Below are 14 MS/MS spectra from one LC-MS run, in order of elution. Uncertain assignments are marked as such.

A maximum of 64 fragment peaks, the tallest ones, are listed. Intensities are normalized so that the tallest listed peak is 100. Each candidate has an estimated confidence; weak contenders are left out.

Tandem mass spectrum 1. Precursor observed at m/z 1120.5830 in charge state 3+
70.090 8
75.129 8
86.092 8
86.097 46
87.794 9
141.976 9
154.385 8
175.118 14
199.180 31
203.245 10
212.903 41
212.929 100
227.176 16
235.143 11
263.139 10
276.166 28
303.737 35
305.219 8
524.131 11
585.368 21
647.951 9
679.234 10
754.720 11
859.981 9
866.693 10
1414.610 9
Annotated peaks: nothing assigned
Plausible peptides: no confident match
Observed mass: 3358.727 Da

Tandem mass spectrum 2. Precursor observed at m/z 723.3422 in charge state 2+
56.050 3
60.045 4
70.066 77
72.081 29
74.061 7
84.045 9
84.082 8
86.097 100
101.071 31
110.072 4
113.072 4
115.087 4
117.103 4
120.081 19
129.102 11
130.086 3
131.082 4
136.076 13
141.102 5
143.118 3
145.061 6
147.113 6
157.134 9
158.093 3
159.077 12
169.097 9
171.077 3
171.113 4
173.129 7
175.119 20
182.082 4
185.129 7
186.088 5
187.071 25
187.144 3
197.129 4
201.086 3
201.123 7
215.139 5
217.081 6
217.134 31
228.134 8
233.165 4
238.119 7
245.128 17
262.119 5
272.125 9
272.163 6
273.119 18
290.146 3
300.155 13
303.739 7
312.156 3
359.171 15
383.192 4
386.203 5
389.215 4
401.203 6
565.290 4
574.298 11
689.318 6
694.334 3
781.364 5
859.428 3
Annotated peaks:
y1	175.119
y2	290.146
y3	389.215
y5	574.298
y6	689.318
y8	859.428
b2	187.071
b3	300.155
y1-NH3	158.093
y2-NH3	273.119
a2	159.077
a3	272.163
int. LADT	401.203
immonium V	72.081
immonium T	74.061
immonium Q-NH3	84.045
immonium L/I	86.097
immonium Q	101.071
Plausible peptides:
  DALADTGLDGQVDR - 0.75
Observed mass: 1444.670 Da

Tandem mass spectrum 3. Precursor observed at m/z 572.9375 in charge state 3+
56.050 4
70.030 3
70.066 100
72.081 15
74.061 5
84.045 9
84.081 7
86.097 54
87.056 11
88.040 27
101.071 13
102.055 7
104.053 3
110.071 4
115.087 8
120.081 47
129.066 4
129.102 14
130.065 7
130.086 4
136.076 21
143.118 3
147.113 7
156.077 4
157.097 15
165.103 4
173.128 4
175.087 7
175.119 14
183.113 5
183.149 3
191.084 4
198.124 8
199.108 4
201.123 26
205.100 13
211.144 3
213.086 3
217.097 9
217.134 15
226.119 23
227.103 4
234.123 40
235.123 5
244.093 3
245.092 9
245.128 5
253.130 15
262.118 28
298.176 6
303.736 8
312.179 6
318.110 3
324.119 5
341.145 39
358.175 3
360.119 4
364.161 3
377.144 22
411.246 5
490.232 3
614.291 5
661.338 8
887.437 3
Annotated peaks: nothing assigned
Plausible peptides: unidentified
Observed mass: 1715.791 Da

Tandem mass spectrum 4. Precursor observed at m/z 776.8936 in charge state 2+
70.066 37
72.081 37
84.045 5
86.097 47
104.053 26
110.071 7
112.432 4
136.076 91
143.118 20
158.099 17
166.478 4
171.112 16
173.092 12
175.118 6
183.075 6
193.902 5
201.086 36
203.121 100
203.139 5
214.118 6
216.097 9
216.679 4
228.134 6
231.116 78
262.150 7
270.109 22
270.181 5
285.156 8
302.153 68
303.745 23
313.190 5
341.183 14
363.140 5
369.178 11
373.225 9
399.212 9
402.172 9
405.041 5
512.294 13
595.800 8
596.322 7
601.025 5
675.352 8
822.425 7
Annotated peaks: nothing assigned
Plausible peptides: none found
Observed mass: 1551.773 Da

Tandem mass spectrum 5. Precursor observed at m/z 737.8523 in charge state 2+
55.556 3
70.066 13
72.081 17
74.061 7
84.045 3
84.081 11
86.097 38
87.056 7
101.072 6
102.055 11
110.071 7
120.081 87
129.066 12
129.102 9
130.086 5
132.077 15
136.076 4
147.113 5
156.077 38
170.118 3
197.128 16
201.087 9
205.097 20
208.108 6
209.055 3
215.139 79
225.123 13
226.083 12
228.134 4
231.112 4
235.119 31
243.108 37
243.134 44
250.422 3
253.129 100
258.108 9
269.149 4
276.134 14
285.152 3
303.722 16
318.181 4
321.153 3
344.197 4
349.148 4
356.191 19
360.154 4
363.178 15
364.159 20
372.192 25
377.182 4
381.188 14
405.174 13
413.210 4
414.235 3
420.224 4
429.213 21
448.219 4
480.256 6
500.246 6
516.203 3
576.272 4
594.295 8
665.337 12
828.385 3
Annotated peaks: nothing assigned
Plausible peptides: no reliable match
Observed mass: 1473.690 Da

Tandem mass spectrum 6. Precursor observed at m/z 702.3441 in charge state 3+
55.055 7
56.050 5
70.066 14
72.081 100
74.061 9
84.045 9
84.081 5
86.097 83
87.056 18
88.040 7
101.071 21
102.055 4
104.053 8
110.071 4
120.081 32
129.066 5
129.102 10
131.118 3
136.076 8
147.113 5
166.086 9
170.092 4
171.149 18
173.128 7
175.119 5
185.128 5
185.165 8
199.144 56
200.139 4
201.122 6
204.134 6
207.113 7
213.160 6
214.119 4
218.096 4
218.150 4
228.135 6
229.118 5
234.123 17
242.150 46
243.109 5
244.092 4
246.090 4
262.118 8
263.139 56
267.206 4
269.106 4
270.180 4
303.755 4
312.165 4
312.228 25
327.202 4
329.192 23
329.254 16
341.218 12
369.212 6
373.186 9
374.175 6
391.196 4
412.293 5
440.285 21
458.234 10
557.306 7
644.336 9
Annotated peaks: nothing assigned
Plausible peptides: no reliable match
Observed mass: 2104.010 Da

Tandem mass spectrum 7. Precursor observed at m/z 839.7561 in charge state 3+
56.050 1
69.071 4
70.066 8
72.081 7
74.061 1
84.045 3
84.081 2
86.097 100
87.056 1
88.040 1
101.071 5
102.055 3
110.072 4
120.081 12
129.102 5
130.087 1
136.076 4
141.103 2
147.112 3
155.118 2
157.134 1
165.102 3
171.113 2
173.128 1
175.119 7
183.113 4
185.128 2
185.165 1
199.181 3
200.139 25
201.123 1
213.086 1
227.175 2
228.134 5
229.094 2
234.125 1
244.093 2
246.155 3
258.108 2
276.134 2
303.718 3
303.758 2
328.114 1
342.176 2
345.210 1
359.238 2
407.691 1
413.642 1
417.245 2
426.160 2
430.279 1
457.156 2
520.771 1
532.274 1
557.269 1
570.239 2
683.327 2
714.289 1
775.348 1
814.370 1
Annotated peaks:
y1	175.119
y3	417.245
y4	532.274
y6	775.348
b5	557.269
b7	814.370
b7++	407.691
b9++	520.771
int. IG	171.113
int. LL-CO	199.181
int. IN-CO	200.139
int. LL	227.175
int. IN	228.134
int. NN	229.094
int. DQ	244.093
int. QE	258.108
int. INN	342.176
immonium T	74.061
immonium E-H2O	84.045
immonium L/I	86.097
immonium N	87.056
immonium D	88.040
immonium Q	101.071
immonium E	102.055
immonium F	120.081
Plausible peptides:
  RIGDDQELLIINNFTDQDLER - 0.60
Observed mass: 2516.246 Da

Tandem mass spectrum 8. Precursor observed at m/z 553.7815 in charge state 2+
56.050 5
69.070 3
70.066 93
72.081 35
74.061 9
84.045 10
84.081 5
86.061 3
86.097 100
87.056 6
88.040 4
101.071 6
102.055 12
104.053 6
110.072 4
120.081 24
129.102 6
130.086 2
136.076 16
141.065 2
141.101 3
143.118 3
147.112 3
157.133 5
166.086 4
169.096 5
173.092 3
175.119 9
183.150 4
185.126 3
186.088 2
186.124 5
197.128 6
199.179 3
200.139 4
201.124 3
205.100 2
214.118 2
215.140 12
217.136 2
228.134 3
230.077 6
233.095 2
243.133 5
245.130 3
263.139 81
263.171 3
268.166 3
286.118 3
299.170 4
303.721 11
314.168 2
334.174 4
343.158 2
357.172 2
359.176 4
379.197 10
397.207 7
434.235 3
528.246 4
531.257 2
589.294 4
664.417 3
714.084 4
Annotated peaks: nothing assigned
Plausible peptides: none found
Observed mass: 1105.548 Da

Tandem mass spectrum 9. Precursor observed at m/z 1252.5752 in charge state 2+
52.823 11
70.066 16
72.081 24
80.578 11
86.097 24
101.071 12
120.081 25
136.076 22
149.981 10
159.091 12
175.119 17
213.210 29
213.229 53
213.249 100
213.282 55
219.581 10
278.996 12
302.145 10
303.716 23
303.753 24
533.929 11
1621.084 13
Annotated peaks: nothing assigned
Plausible peptides: no reliable match
Observed mass: 2503.136 Da

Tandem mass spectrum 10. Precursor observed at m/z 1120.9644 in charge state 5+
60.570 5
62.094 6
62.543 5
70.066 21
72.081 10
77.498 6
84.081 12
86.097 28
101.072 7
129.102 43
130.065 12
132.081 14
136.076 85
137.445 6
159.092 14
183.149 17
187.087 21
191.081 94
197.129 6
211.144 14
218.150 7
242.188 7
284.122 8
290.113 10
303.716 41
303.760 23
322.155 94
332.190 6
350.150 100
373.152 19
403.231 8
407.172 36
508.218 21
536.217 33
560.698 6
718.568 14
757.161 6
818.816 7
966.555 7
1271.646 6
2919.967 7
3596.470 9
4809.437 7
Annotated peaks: nothing assigned
Plausible peptides: no confident match
Observed mass: 5599.786 Da

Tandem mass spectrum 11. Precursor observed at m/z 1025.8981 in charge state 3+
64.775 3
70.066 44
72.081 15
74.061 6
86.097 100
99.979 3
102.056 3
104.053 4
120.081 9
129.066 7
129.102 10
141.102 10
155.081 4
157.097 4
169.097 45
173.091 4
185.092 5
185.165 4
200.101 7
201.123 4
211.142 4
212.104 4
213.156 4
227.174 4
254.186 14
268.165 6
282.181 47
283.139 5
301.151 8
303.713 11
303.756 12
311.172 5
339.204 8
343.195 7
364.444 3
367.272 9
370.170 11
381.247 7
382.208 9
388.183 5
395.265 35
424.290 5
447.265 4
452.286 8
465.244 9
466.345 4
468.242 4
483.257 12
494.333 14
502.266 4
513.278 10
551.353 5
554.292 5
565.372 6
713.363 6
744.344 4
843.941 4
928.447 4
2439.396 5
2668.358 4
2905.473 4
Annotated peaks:
y1++	74.061
y4	513.278
b2	129.066
b3	200.101
b4	301.151
b5	388.183
y1-H2O	129.102
b4-H2O	283.139
b5-H2O	370.170
b6-H2O	483.257
b7-H2O	554.292
int. GLP	268.165
int. LPA	282.181
int. GLPA	339.204
int. TALG	343.195
int. LGLP	381.247
int. LPAI	395.265
int. PAILV	494.333
int. PFVTG	502.266
immonium P	70.066
immonium V	72.081
immonium L/I	86.097
immonium E	102.056
immonium F	120.081
Plausible peptides:
  AGATSIAELTALGLPAILVPSPFVTGDHQTK - 0.60
Observed mass: 3074.672 Da

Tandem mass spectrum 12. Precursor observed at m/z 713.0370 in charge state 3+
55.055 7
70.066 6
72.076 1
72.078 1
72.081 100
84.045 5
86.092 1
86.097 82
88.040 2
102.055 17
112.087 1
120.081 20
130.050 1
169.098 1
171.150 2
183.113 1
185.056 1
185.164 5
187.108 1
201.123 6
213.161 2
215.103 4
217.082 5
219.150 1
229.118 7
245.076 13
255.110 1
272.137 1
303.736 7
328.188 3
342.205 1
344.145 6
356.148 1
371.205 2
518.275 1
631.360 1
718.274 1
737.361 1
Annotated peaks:
y4	518.275
y5	631.360
int. PA	169.098
immonium P	70.066
immonium V	72.081
immonium L/I	86.097
immonium D	88.040
immonium R-NH3	112.087
immonium F	120.081
Plausible peptides:
  SSADFINRGGHVPAPIHSFK - 0.55
Observed mass: 2136.089 Da

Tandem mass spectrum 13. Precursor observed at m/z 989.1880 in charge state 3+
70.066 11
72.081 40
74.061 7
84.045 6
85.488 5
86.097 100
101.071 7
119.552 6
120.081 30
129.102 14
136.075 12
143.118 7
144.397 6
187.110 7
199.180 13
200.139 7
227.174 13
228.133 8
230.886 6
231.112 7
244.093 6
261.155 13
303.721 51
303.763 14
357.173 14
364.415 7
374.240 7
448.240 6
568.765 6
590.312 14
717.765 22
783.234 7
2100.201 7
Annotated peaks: nothing assigned
Plausible peptides: unidentified
Observed mass: 2964.542 Da

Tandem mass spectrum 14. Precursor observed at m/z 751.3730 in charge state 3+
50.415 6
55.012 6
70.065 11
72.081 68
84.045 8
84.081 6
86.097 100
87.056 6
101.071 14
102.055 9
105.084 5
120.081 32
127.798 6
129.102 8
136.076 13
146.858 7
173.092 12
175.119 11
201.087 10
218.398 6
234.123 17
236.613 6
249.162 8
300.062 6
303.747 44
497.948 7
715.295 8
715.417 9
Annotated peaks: nothing assigned
Plausible peptides: unassigned
Observed mass: 2251.097 Da

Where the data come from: Sample from Fructobacillus tropaeoli. The study examines how the lactic acid bacterium Fructobacillus tropaeoli CRL 2034 makes selenoproteins. Cells were grown with 0 or 5 ppm selenium, and their cell-free extracts were separated by size-exclusion chromatography with selenium detection by ICP-MS. The main selenium peak was then digested and analysed by shotgun proteomics. Conditions of this sample: strain: CRL 2034; material: cell-free extract; medium: MRSf; time: 24 h growth; extract: size-exclusion chromatography selenium peak fraction, trypsin digest. Proteolysis was carried out with trypsin. Precursors were fragmented using HCD; instrument: Q Exactive HF.